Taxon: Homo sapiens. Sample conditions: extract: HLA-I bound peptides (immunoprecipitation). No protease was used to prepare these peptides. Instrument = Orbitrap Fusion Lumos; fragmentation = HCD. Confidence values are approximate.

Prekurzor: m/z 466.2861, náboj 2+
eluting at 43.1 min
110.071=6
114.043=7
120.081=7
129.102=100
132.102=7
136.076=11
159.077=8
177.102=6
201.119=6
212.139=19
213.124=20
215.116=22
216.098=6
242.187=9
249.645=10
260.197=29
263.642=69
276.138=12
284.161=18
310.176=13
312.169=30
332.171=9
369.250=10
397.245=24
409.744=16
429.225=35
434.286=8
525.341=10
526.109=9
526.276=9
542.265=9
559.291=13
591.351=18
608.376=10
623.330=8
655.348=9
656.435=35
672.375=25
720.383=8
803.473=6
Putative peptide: KM[Oxidation]PSVIKI
P(correct): 0.99
PTMs: oxidation on M2
Elemental formula: C42H78N10O11S
Calculated mass: 930.5572 Da
Precursor error: +0.5 ppm
Matched intensity: 35%
Cleavages seen: 5 of 7
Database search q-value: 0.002
Source protein: Intermembrane lipid transfer protein VPS13B (VPS13B, Q7Z7G8)
Location: 248-255
Taxon: Homo sapiens
Neutral mass: 930.558 Da
Residues whose order the peaks leave open: P3-V5
Assigned peaks: 132.102 y1 | 212.139 b2-CH4SO | 242.187 y2-H2O | 260.197 y2 | 276.138 b2 | 284.161 PSV internal | 397.245 PSVI internal | 434.286 prec-CH4SO²⁺ | 525.341 PSVIK internal | 542.265 b5-NH3 | 559.291 b5 | 608.376 b6-CH4SO | 655.348 b6-NH3 | 656.435 y6 | 672.375 b6 | 803.473 y7